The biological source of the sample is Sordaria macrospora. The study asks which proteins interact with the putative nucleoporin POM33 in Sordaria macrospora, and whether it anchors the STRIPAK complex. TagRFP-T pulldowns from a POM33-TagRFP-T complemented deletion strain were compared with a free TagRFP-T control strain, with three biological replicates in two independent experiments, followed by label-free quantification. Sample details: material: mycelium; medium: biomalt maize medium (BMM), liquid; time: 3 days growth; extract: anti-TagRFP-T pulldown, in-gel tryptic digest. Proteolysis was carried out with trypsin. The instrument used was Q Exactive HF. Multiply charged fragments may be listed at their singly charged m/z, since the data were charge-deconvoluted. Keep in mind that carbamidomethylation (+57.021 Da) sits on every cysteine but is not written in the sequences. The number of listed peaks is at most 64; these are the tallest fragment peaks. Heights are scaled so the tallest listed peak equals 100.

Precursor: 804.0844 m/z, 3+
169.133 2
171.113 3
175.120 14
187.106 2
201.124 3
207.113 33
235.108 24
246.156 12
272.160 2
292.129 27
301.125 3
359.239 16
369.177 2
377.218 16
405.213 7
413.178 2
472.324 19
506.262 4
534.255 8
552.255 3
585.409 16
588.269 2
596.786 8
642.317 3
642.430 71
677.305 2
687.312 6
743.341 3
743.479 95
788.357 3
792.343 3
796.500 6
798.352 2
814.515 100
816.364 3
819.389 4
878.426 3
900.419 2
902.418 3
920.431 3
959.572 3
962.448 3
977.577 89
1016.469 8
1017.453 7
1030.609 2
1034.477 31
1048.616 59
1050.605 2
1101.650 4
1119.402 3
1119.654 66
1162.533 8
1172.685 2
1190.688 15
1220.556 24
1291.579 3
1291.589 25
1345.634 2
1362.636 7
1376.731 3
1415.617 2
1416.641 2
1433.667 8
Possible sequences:
1. AYGIEN[Deamidated]GLTNWAAAYATGLLLAR | 85%
Monoisotopic mass: 2409.2329 Da | Explained intensity: 91% | From protein: Ribosomal protein L5 homologue (smu4331, Q2WEJ8) | Residues: 29-51 | Organism: Sordaria macrospora | Precursor neutral mass: 2409.231 Da | Order not fixed by the main ion series: A1-Y2, N6-L8
Assigned peaks:
mz,ion
171.113,internal-GI
175.120,y(1)
207.113,a(2)
235.108,b(2)
246.156,y(2)
272.160,internal-GLT
292.129,b(3)
359.239,y(3)
377.218,a(4)
405.213,b(4)
472.324,y(4)
506.262,a(5)
534.255,b(5)
585.409,y(5)
642.430,y(6)
743.479,y(7)
796.500,y(8)-H2O
814.515,y(8)
819.389,b(8)
902.418,b(9)-H2O
920.431,b(9)
959.572,y(9)-H2O
977.577,y(9)
1016.469,b(10)-H2O
1017.453,b(10)-NH3
1030.609,y(10)-H2O
1034.477,b(10)
1048.616,y(10)
1101.650,y(11)-H2O
1119.654,y(11)
1172.685,y(12)-H2O
1190.688,y(12)
1220.556,b(11)
1291.589,b(12)
1362.636,b(13)
1416.641,b(14)-NH3
1433.667,b(14)